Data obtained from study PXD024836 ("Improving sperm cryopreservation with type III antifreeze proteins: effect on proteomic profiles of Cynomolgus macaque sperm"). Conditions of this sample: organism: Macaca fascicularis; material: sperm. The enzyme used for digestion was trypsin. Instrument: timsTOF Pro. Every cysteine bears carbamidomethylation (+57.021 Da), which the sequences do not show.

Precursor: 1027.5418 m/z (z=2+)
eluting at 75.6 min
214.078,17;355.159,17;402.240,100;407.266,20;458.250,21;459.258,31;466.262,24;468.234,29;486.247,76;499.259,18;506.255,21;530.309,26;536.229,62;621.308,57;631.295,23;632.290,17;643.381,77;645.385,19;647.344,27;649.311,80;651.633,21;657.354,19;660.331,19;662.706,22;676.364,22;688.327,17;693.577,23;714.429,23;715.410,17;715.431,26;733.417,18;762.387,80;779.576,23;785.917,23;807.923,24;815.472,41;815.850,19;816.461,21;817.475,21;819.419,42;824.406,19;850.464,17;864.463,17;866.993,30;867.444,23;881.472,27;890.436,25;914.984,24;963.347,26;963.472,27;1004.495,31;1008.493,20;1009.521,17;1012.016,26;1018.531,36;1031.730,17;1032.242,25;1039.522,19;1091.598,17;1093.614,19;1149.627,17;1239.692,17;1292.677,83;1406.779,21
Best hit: IDSGLYLGSGYLTAIQNLR
Estimated probability: 99%
PTMs: none
Formula: C92H148N24O29
Monoisotopic mass: 2053.0844 Da
Order not shown by the fragments: I1-L5, S9-G10, Y11-L12, N17-R19
Annotated peaks:
402.240 y3
1292.677 y12
649.311 b6
762.387 b7
643.381 y5
486.247 b5
819.419 b8
815.472 y7
1018.531 p-H2O++
468.234 b5-H2O
963.472 b10
530.309 y4
631.295 b6-H2O
714.429 y6
355.159 b4-H2O
1091.598 y9